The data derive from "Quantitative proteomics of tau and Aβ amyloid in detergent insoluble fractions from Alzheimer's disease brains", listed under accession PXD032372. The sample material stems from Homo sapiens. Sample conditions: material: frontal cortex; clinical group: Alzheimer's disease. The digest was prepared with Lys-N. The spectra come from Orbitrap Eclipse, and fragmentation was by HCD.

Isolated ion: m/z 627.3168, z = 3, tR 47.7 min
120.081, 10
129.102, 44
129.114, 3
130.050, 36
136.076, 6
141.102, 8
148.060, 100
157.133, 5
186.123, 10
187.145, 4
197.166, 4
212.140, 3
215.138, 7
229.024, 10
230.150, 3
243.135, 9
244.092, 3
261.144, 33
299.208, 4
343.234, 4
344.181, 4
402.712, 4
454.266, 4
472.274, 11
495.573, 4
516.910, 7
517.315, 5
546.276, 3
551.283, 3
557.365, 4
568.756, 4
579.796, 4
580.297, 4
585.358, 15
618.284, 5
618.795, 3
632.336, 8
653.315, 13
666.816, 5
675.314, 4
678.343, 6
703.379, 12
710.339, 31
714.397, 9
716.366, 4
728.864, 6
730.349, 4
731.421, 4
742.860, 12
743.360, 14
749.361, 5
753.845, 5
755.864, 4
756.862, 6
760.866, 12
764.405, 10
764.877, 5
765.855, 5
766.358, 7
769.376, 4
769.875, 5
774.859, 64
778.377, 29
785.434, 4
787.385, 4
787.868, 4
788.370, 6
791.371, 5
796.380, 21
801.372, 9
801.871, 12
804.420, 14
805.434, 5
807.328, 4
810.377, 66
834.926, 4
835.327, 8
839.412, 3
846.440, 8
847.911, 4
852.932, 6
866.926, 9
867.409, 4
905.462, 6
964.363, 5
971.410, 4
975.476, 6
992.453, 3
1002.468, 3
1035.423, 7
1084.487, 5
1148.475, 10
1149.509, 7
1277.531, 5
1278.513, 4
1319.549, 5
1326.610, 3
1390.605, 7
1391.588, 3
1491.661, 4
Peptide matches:
* K[+57.0215]LGVEFDETTADDRKV, 20%
* [+57.0215]-KLGVEFDETTADDRKV, 10%
The site of the modification is ambiguous.
Measured neutral mass: 1878.929 Da
What each peak is for the leading candidate: 120.081 [imm F]; 129.114 [imm R]; 141.102 [b2-H2O(2+)]; 299.208 [b2]; 402.712 [y7(2+)]; 517.315 [y4]; 632.336 [y5]; 703.379 [y6]; 731.421 [b6]; 753.845 [y13-H2O(2+)]; 787.385 [y7-NH3]; 791.371 [y14(2+)]; 804.420 [y7]; 839.412 [y15-NH3(2+)]; 846.440 [b7]; 847.911 [y15(2+)]; 905.462 [y8]; 975.476 [b8]